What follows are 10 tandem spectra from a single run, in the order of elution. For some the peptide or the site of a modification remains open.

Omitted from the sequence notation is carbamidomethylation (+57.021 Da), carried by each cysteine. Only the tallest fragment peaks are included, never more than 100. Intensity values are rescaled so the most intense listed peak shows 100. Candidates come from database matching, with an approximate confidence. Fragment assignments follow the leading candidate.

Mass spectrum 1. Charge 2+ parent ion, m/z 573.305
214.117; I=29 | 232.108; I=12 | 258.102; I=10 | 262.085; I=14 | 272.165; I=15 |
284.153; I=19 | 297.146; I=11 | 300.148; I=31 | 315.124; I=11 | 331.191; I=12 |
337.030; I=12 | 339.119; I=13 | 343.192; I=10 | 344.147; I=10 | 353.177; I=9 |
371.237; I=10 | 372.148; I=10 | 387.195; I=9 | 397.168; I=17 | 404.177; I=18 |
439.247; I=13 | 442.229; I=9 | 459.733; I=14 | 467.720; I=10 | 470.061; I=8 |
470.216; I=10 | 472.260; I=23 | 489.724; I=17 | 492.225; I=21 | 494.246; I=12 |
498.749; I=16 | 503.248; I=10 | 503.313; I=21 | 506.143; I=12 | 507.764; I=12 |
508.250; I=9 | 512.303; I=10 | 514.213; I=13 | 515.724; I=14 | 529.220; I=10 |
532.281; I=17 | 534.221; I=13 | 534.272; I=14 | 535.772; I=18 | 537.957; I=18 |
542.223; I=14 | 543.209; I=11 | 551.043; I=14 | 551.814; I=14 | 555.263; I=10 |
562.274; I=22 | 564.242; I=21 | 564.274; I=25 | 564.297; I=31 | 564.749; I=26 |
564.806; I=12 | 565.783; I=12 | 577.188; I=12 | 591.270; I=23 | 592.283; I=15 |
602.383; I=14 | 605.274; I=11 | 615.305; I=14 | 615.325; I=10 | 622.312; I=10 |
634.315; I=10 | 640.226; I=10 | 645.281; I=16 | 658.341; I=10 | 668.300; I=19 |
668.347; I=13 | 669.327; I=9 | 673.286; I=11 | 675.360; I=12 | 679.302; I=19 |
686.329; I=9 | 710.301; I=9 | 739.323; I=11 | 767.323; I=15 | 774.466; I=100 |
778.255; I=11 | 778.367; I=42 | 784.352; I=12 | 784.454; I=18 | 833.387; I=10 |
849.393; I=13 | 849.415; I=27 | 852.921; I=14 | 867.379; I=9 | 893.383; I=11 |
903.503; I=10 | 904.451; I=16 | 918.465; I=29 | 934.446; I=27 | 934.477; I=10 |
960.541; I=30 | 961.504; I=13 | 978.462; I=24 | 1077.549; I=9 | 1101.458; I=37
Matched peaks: 503.313: y5; 602.383: y6 +V; 774.466: y8 +AT; 903.503: y9 +E; 372.148: b4; 472.260: y10-17^2; 564.297: precursor-18^2
Likeliest peptide: NAGEATVTVVGK
Assignment confidence: good
Not ruled out: none

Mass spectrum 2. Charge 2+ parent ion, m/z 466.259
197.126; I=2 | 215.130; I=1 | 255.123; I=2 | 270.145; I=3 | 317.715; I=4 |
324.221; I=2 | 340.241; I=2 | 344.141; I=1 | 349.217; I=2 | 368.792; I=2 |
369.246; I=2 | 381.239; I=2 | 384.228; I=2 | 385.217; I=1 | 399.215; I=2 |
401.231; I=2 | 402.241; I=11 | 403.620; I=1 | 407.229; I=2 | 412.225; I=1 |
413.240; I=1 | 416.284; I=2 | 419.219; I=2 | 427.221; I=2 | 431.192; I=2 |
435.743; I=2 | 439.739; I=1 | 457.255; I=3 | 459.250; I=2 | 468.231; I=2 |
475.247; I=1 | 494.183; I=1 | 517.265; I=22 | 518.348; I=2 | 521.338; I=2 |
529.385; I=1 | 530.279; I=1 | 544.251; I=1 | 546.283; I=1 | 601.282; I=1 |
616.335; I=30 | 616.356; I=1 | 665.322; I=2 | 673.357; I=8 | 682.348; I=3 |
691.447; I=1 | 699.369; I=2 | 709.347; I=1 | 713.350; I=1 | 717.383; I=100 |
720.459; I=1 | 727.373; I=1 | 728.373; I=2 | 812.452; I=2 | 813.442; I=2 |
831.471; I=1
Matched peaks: 402.241: y3 +INR; 517.265: y4 +D; 616.335: y5 +V; 717.383: y6 +T; 530.279: b5; 384.228: y3-18; 385.217: y3-17; 699.369: y6-18; 812.452: y7-18; 813.442: y7-17; 407.229: y7-17^2; 197.126: b2-18; 457.255: precursor-18^2
Likeliest peptide: TLTVDINR
Assignment confidence: firm
Not ruled out: none

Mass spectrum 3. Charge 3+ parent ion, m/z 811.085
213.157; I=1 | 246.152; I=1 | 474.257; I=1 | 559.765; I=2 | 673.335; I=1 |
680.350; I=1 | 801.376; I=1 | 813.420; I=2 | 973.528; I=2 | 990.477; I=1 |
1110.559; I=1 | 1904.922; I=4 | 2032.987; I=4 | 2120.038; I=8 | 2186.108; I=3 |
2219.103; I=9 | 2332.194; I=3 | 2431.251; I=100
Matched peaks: 246.152: y2 +AR; 474.257: y4 +ID; 990.477: y9; 559.765: y11^2 +GA; 673.335: y13^2 +VQ; 1904.922: y18; 2032.987: y19 +K; 2120.038: y20 +S; 2219.103: y21 +V; 2332.194: y22 +I; 213.157: b2 +VI; 973.528: b9; 2186.108: b21; 2431.251: precursor
Likeliest peptide: VIVSKDETTIVQGAGSKEDIDAR
Assignment confidence: good
Not ruled out: none

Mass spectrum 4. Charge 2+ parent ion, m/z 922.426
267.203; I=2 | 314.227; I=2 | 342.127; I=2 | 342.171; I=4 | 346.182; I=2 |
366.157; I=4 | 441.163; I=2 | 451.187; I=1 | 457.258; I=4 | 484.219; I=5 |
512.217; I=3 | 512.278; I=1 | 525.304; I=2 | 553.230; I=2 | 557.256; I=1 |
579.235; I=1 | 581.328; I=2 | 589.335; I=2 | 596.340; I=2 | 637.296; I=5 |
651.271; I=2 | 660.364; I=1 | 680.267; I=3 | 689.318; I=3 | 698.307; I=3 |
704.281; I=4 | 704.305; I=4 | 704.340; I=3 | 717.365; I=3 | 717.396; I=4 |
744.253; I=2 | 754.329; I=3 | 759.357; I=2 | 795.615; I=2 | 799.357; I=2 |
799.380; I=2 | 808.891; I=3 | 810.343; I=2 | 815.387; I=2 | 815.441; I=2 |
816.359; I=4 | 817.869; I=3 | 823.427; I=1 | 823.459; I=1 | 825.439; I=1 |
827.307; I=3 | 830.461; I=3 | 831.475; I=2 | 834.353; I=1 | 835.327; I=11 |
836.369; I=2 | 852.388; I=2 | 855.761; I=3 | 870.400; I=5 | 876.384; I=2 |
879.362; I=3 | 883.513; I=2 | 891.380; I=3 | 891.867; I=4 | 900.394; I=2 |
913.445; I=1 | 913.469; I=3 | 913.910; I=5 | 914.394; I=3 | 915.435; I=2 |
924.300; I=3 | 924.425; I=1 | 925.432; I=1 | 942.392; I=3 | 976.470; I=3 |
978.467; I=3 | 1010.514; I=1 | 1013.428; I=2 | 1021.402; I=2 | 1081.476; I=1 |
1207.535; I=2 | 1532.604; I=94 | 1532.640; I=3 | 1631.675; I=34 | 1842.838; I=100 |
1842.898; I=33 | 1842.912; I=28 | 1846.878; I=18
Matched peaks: 346.182: y3 +GNR; 704.305: y6 +DNE; 835.327: y7 +M; 1021.402: y8 +W; 1532.604: y14; 1631.675: y15 +V; 816.359: y15^2; 581.328: b6; 823.427: b9 +NGA; 913.910: precursor-17^2
Likeliest peptide: VIVPDGNGAWMDNEGNR
Assignment confidence: good
Not ruled out: none

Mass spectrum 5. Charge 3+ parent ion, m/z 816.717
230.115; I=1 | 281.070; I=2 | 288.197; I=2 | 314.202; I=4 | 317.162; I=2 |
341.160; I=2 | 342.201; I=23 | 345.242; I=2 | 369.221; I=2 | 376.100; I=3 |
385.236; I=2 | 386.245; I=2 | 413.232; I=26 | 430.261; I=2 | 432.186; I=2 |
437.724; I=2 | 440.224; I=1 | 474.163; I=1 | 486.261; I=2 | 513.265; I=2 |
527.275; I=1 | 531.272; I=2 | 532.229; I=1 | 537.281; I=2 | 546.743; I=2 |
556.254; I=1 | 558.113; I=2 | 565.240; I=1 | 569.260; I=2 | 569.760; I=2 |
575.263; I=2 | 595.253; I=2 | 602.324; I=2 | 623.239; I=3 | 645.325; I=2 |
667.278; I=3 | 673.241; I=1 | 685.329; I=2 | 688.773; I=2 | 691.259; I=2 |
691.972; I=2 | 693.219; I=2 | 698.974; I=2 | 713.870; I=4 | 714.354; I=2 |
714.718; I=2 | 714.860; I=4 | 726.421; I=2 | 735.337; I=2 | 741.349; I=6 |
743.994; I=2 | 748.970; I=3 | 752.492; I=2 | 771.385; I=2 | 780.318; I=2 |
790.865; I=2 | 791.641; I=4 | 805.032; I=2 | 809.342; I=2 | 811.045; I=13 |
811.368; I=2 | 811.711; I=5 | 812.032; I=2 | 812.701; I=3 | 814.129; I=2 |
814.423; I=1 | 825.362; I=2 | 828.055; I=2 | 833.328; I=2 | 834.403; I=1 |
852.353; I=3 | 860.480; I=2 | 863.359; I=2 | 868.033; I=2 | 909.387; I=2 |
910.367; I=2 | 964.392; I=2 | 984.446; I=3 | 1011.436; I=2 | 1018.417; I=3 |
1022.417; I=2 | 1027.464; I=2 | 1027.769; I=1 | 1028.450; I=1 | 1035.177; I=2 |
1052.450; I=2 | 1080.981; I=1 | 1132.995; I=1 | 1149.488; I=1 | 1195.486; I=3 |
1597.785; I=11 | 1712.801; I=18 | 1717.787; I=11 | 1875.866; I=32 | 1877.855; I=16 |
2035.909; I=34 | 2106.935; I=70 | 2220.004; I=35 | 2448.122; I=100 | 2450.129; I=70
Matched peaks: 726.421: y6; 713.870: y13^2; 1597.785: y15 +GN; 1712.801: y16 +D; 1875.866: y17 +Y; 2035.909: y18 +C; 2106.935: y19 +A; 2220.004: y20 +I; 342.201: b3 +DLI; 413.232: b4 +A; 1022.417: b9; 1080.981: b20^2; 314.202: a3; 811.045: precursor-17^3; 2448.122: precursor
Likeliest peptide: DLIACYDGNGSNFGTHPQNVLR
Assignment confidence: good
Not ruled out: none

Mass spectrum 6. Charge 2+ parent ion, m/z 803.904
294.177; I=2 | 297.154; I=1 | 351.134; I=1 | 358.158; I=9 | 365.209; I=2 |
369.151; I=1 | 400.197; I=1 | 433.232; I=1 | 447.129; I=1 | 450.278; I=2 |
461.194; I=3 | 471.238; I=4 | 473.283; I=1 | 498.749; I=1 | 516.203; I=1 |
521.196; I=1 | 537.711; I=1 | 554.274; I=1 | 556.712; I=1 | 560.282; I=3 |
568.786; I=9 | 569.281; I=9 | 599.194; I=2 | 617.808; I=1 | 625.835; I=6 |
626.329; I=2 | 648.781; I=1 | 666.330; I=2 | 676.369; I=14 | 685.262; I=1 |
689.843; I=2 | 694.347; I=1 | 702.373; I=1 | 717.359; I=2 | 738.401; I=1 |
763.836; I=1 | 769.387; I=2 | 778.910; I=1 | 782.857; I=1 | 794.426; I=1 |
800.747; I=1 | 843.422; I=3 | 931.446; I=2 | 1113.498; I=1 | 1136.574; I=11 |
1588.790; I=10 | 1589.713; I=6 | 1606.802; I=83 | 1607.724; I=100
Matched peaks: 450.278: y3 +FRK; 676.369: y5 +PE; 1136.574: y9; 568.786: y9^2; 689.843: y11^2 +EL; 358.158: b3 +EVE; 471.238: b4 +L; 931.446: b8; 560.282: y9-17^2; 1606.802: precursor
Likeliest peptide: EVELPFTDPEFRK
Assignment confidence: good
Not ruled out: none

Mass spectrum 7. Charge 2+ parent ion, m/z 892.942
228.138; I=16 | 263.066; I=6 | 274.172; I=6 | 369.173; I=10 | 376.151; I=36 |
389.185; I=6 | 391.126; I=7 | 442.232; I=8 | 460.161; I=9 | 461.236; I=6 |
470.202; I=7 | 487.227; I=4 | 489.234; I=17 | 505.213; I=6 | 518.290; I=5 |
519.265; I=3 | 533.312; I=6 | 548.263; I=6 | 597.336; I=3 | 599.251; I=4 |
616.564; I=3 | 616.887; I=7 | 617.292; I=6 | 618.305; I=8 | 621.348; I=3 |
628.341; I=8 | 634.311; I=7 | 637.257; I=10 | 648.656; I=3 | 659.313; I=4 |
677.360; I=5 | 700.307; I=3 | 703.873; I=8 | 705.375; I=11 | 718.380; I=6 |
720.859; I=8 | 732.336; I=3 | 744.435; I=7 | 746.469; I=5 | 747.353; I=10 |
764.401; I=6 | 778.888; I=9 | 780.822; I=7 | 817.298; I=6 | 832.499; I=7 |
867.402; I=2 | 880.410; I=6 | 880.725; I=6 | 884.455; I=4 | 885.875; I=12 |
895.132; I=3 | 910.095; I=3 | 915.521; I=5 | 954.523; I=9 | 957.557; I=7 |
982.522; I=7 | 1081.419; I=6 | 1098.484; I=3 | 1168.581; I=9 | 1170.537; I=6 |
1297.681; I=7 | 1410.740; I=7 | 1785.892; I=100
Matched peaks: 744.435: y7; 1168.581: y10 +NFY; 705.375: y13^2 +LGA; 263.066: b2 +M[Oxidation]D; 376.151: b3 +I; 489.234: b4 +L; 617.292: b6 +GA; 1098.484: b10; 519.265: y9-17^2; 461.236: a4
Likeliest peptide: M[Oxidation]DILGANFYGAVEQIK
Assignment confidence: good
Not ruled out: none

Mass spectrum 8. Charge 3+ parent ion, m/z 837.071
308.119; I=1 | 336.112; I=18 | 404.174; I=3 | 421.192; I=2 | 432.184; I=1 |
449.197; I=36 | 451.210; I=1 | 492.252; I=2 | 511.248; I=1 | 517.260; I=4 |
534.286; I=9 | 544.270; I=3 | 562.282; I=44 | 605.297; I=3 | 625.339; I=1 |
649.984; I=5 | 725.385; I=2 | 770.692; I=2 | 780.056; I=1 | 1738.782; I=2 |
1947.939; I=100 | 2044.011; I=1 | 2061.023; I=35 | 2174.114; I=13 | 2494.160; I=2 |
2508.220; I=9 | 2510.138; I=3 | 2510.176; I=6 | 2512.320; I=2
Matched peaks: 492.252: y4; 605.297: y10^2; 1947.939: y17; 2061.023: y18 +L; 2174.114: y19 +L; 336.112: b3 +DGY; 449.197: b4 +L; 562.282: b5 +L; 2044.011: y18-17; 544.270: b5-18; 308.119: a3; 534.286: a5; 511.248: int PINDA
Likeliest peptide: DGYLLPINDAVEPYKDDVVMSR
Assignment confidence: tentative
Not ruled out: none

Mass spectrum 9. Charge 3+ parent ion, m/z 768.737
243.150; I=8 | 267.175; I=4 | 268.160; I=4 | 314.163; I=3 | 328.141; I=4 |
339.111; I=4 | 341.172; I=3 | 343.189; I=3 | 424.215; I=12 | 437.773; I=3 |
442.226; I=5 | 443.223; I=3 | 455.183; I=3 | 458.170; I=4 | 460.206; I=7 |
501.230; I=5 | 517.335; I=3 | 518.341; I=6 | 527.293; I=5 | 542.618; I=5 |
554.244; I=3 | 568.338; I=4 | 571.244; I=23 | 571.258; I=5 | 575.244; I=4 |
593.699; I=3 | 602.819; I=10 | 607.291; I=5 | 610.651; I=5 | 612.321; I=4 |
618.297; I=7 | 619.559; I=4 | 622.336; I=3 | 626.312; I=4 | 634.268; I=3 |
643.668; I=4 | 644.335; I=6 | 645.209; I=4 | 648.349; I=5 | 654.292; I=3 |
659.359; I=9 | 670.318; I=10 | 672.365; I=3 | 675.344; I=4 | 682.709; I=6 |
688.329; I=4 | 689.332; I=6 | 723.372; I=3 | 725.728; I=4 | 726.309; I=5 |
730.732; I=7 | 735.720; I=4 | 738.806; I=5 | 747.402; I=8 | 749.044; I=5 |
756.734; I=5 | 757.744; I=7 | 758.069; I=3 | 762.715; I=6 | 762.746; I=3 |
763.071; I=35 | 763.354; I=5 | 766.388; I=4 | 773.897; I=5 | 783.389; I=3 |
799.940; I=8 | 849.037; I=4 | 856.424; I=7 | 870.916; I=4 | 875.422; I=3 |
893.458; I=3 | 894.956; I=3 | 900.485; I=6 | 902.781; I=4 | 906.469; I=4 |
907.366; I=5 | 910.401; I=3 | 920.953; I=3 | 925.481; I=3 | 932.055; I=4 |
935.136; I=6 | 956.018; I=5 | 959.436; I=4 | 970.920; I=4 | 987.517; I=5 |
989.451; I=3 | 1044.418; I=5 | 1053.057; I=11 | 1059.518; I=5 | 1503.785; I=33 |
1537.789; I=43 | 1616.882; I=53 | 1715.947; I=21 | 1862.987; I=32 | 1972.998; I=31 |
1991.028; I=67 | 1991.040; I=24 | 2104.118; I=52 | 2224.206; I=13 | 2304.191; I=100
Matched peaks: 517.335: y5; 437.773: y9^2; 602.819: y12^2 +TND; 1503.785: y15 +DAL; 1616.882: y16 +L; 1715.947: y17 +V; 1862.987: y18 +M[Oxidation]; 1991.040: y19 +Q; 2104.118: y20 +I; 725.728: y21^3 +A; 442.226: b4; 688.329: b6 +M[Oxidation]V; 799.940: y16-18^2; 1972.998: y19-18; 987.517: y19-17^2; 424.215: b4-18; 571.258: b5-18; 670.318: b6-18; 747.402: precursor-64^3; 762.746: precursor-18^3; 763.071: precursor-17^3; 2304.191: precursor
Likeliest peptide: EAIQM[Oxidation]VLDALTNDKTGAIGSLK
Assignment confidence: good
Not ruled out: none

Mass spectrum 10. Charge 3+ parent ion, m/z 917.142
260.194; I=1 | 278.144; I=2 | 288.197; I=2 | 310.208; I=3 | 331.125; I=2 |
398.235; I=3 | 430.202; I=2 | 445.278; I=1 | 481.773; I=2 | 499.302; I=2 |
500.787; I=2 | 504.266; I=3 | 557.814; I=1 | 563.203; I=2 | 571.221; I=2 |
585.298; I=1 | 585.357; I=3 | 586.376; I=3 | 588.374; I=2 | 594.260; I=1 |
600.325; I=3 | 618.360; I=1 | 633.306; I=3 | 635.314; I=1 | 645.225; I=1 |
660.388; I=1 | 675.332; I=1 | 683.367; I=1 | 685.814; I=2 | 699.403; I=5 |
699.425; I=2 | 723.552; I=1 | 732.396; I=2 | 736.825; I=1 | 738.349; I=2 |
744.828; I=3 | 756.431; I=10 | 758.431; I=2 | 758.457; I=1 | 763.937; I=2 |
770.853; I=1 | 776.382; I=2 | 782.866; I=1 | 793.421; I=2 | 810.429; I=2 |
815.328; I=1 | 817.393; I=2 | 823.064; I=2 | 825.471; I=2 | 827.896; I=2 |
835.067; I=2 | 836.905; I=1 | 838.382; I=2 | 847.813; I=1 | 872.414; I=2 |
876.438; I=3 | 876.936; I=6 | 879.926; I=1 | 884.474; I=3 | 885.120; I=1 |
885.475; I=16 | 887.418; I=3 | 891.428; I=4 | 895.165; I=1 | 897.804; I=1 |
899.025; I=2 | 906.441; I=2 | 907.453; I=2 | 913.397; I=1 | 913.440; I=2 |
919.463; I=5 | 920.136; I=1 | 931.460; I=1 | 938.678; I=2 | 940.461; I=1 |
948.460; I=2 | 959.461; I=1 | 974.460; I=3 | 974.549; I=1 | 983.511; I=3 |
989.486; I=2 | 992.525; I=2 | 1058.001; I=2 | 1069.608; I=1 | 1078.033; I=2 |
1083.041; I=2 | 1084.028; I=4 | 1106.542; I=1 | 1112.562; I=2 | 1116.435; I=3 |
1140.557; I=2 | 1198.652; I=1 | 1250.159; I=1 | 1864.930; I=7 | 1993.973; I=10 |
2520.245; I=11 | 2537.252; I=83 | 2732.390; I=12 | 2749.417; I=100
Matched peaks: 699.425: y6; 756.431: y7 +G; 885.475: y8 +E; 1069.608: y10 +AL; 1198.652: y11 +E; 2537.252: y22; 310.208: b3 +VLP; 959.461: b8; 776.382: b13^2; 876.438: b15^2 +EA; 1864.930: b16 +L; 1993.973: b17 +E; 1083.041: b19^2 +GN; 2520.245: y22-17; 2749.417: precursor; 876.936: b15^2 M+1
Likeliest peptide: VLPYQQDDFKGLFEALEGNPVTIR
Assignment confidence: good
Not ruled out: none

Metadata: Digestion of the proteins employed trypsin.